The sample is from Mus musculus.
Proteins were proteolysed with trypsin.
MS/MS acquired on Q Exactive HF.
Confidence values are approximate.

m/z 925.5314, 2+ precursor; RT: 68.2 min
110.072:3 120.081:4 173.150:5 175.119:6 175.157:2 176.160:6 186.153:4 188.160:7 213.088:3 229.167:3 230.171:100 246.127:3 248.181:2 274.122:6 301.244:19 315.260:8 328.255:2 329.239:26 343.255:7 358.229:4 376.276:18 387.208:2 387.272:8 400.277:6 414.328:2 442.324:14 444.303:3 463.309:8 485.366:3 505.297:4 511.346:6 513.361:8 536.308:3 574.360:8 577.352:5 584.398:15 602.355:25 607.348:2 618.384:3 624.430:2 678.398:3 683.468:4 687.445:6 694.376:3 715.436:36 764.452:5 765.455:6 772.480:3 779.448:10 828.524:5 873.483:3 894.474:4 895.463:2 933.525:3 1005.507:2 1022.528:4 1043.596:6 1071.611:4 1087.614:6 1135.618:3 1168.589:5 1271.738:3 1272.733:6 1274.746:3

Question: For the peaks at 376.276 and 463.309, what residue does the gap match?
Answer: Delta = 87.033; match: serine (S) (residue mass 87.032).

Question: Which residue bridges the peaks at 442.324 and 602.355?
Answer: gap=160.031; residue=cysteine (C) with carbamidomethylation; residue mass=160.031

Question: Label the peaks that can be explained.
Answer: {"tag ion": 230.171, "a(1)+": 301.244, "b(1)+": 329.239, "y(1)+": 376.276, "int(LC[Carbamidomethyl]I)": 387.208, "a(2)+": 414.328, "b(2)+": 442.324, "y(2)+": 463.309, "a(3)+": 574.360, "y(3)+": 577.352, "b(3)+": 602.355, "y(4)+": 678.398, "a(4)+": 687.445, "b(4)+": 715.436, "y(5)+": 779.448, "b(5)+": 828.524, "y(6)+": 894.474, "y(7)-NH3+": 1005.507, "y(7)+": 1022.528, "b(7)+": 1071.611, "y(8)+": 1135.618}

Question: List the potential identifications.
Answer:
* [TMT6plex]-VLC[Carbamidomethyl]IIQDTTNSK[TMT6plex]	99%

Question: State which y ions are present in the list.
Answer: y1, y2, y3, y4, y5, y6, y7 and y8.